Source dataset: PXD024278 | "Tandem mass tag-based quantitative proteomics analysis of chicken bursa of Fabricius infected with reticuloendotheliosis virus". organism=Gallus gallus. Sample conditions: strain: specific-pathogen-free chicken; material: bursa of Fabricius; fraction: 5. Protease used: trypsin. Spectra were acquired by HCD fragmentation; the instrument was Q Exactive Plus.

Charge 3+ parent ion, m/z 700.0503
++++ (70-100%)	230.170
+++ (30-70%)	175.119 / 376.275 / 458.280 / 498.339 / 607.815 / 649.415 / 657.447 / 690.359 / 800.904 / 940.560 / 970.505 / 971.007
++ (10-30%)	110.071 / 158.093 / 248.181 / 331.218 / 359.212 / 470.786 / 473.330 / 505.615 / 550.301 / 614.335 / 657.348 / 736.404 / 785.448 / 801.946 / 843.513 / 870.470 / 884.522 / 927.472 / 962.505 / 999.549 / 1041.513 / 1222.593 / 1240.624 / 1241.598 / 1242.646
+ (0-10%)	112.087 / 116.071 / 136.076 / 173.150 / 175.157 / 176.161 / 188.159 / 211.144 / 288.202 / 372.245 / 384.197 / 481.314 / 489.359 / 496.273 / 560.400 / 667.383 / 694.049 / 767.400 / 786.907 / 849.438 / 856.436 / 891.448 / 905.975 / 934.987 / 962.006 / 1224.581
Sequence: (tmt)-EHMK(tmt)DDVTGEPLIR (confident, 99%)
Mods: a TMT 6/10/11-plex tag on the N-terminus and a TMT 6/10/11-plex tag on K4
Elemental formula: C85[13C]8H154N22[15N]2O28S
Calculated monoisotopic mass: 2097.1294 Da
Precursor error: -0.2 ppm
Intensity explained: 45%
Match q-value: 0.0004
From protein: Adenylate kinase 2, mitochondrial (AK2, A0A8V0Z310)
Peak identities:
y1 175.119
y2 288.202
y4 498.339
y7 785.448
y8 884.522
y9 999.549
y12²⁺ 801.946
y13²⁺ 870.470
b1 359.212
b2 496.273
b5²⁺ 550.301
b6²⁺ 607.815
b7²⁺ 657.348
b10²⁺ 800.904
b11²⁺ 849.438
b12²⁺ 905.975
b13²⁺ 962.505
y1-NH3 158.093
y4-NH3 481.314
y6-NH3 667.383
a1 331.218
precursor-H2O³⁺ 694.049
Imm-H 110.071
Imm-R-NH3 112.087
intact tag 230.170